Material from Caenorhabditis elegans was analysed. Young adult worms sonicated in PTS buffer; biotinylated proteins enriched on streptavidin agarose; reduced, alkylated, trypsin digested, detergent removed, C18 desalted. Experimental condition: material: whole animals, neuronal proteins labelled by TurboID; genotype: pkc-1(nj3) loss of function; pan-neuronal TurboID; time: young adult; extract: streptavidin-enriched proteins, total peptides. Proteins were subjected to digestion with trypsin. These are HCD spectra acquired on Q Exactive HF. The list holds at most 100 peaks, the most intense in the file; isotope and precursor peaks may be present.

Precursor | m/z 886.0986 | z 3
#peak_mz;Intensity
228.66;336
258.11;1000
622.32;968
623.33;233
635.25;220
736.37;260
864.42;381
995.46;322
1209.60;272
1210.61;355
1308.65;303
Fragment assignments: 258.11 b3 | 622.32 y5 | 623.33 y5 isotope | 736.37 y6 | 864.42 y7 | 995.46 y8 | 1209.60 y10 | 1210.61 y10 isotope | 1308.65 y11
Putative peptide: AGELTEEDFDKIVTIMQNPSQYK
Certainty: probable
Formula: C116H182N28O41S
Error: +0.1 ppm
Intensity explained: 88%
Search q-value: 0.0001
Species: Caenorhabditis elegans